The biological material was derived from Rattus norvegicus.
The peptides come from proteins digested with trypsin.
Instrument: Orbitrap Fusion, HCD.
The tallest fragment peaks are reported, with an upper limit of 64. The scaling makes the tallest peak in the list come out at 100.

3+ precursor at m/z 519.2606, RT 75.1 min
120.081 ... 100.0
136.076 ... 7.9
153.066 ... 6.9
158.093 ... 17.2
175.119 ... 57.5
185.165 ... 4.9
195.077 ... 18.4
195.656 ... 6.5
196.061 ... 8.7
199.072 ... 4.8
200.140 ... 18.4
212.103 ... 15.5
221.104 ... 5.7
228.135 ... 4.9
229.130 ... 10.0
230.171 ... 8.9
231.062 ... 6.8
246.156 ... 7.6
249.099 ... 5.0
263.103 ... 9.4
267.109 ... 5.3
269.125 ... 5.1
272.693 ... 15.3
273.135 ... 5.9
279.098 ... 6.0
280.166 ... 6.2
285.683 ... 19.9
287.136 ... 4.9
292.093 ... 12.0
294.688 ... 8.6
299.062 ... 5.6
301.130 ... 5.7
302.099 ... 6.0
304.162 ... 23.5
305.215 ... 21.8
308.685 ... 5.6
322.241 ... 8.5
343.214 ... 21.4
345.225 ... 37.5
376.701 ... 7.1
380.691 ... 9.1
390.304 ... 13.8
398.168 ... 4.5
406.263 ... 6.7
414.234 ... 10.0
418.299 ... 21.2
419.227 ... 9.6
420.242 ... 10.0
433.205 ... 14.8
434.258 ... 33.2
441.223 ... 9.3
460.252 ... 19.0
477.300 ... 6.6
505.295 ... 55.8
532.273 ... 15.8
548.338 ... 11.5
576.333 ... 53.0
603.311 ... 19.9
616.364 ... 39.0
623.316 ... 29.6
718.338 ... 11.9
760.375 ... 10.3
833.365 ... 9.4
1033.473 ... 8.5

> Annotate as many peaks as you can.
y1 (175.12), y2 (304.16), y3 (433.21), y4 (532.27), y5 (603.31), y6 (718.34), y7 (833.37), b1 (434.26), b2 (505.30), b3 (576.33), y1-NH3 (158.09), y2-NH3 (287.14), a1 (406.26), a2 (477.30), a3 (548.34), DD internal (231.06), FD internal (263.10), DDA internal (302.10), immonium F (120.08), intact tag (305.22)

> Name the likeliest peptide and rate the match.
  (tmtpro)-EAAFDDAVEER | 99%

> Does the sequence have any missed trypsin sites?
No site was missed.

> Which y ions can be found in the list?
y1, y2, y3, y4, y5, y6 and y7.